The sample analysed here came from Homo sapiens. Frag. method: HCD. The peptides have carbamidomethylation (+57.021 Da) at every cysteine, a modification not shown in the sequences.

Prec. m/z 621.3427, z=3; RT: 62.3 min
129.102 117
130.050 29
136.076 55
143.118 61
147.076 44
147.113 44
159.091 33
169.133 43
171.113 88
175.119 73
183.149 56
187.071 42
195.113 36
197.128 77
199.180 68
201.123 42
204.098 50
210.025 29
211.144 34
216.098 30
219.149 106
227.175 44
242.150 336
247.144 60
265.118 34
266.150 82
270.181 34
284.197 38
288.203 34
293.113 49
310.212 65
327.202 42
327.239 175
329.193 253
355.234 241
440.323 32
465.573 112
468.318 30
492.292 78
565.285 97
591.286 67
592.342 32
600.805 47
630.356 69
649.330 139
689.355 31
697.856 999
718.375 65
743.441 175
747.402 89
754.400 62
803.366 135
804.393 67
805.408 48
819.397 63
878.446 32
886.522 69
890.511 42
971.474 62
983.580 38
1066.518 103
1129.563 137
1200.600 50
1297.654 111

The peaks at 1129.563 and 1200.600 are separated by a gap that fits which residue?
The residue mass of alanine (A) is 71.037, which matches the gap of 71.037.

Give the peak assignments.
143.118: int(GL-CO); 171.113: int(GL); 175.119: y1; 183.149: int(IP-CO); 195.113: int(PP); 199.180: int(LI-CO); 211.144: int(IP); 227.175: int(LI); 242.150: b3; 266.150: int(PPA); 284.197: int(GLI); 327.202: int(PTK); 327.239: a4; 329.193: y3; 355.234: b4; 440.323: a5; 468.318: b5; 565.285: y10++; 591.286: y5; 592.342: int(PPAPTK); 600.805: y11++; 649.330: y12++; 697.856: y13++; 754.400: y14++; 803.366: y7; 1129.563: y10; 1200.600: y11; 1297.654: y12

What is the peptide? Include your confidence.
AGLIIPPAPTKPDFDGPR (prob. 99%)

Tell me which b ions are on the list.
b3, b4 and b5.

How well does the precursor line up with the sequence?
The m/z should be 621.3439 in theory, so the error is -1.9 ppm.

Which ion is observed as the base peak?
m/z 697.856 corresponds to y13++, i.e. the last 13 residues (PPAPTKPDFDGPR), charge 2+.